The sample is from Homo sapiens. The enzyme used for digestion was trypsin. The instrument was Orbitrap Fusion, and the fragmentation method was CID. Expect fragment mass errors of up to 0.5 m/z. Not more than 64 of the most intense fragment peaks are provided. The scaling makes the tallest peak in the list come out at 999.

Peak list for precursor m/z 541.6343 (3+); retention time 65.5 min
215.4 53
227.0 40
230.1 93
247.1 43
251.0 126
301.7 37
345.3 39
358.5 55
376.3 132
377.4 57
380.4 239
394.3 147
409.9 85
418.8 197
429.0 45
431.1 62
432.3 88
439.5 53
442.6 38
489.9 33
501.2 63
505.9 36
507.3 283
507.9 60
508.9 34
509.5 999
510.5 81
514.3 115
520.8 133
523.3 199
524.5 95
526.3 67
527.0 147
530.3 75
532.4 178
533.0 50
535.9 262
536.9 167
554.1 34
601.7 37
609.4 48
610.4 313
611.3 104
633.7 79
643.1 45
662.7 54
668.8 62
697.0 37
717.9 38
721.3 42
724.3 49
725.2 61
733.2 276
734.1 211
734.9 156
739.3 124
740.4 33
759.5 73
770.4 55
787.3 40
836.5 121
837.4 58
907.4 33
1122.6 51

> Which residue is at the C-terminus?
K, lysine.

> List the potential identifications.
#1 [TMT6plex]-RDTNAPESFK[TMT6plex], 0.99

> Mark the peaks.
301.7 [b3++] | 376.3 [y1] | 394.3 [b5++] | 409.9 [y5-H2O++] | 418.8 [y5++] | 501.2 [b2] | 507.3 [b7++] | 523.3 [y2] | 535.9 [precursor-H2O+++] | 610.4 [y3] | 611.3 [y3 iso1] | 721.3 [y4-H2O] | 739.3 [y4] | 740.4 [y4 iso1] | 770.4 [b5-NH3] | 836.5 [y5] | 837.4 [y5 iso1] | 907.4 [y6] | 1122.6 [y8]

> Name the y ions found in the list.
y1, y2, y3, y4, y5, y6 and y8.

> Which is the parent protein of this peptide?
Thyroid receptor-interacting protein 11 (TRIP11, Q15643), residues 1897 to 1906.

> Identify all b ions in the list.
b2, b3, b5 and b7.